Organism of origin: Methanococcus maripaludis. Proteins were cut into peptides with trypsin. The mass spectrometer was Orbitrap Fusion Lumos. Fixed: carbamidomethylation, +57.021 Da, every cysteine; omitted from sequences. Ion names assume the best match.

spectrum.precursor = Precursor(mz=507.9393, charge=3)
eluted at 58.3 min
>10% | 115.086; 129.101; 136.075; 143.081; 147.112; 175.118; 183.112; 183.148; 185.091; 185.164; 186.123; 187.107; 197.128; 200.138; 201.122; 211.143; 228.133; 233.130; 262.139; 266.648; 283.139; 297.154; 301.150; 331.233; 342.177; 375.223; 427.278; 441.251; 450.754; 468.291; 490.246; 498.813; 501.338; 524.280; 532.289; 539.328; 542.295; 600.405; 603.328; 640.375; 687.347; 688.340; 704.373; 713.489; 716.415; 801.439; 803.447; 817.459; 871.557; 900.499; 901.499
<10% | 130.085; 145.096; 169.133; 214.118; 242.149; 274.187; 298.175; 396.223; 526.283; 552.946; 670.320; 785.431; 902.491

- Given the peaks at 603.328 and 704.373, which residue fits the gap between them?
  The spacing of 101.045 matches threonine (T), whose residue mass is 101.048.

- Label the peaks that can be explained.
  175.118 is y1 | 532.289 is y4 | 266.648 is y4++ | 603.328 is y5 | 704.373 is y6 | 817.459 is y7 | 228.133 is b2 | 342.177 is b3 | 441.251 is b4 | 542.295 is b5 | 468.291 is y4-CH4SO | 539.328 is y5-CH4SO | 640.375 is y6-CH4SO | 524.280 is b5-H2O | 687.347 is b6-H2O | 200.138 is a2 | 136.075 is Imm-Y

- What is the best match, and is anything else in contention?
  NLNVTYLTAPM[Oxidation]IR 0.99
Probably co-isolated: LVPTLDLDK (2+, m/z 507.30): 147.112 is y1 | 262.139 is y2 | 375.223 is y3 | 490.246 is y4 | 801.439 is y7 | 900.499 is y8